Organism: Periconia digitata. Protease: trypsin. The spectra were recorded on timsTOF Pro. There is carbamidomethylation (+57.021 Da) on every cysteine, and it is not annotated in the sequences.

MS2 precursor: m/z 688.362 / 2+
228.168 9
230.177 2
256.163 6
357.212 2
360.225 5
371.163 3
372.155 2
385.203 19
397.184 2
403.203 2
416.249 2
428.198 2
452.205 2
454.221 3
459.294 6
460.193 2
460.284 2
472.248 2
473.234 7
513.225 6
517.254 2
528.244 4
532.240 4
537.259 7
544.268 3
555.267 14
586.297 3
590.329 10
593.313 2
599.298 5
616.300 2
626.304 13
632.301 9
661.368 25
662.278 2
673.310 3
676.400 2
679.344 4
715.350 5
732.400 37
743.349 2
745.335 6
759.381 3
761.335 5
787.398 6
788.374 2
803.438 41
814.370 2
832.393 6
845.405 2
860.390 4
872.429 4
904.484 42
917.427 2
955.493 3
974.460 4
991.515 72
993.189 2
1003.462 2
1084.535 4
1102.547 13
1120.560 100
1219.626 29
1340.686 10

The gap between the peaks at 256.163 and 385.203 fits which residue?
Observed 129.040, residue mass 129.043, matched to glutamate (E).

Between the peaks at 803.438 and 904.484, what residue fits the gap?
A residue mass of 101.048, that of threonine (T), matches the observed gap of 101.046.

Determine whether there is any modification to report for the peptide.
No, none to report.

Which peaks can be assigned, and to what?
360.225 = y4, 459.294 = y5, 590.329 = y6, 661.368 = y7, 732.400 = y8, 803.438 = y9, 904.484 = y10, 991.515 = y11, 1120.560 = y12, 1219.626 = y13, 256.163 = b3, 385.203 = b4, 715.350 = b8, 917.427 = b10, 1102.547 = y12-H2O, 454.221 = b5-H2O, 555.267 = b6-H2O, 626.304 = b7-H2O, 228.168 = a3, 357.212 = a4

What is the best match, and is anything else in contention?
* GVVESTAAAMVAAAK (firm)

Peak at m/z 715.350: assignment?
m/z 715.350, ion b8, the first 8 residues (GVVESTAA), charge 1+.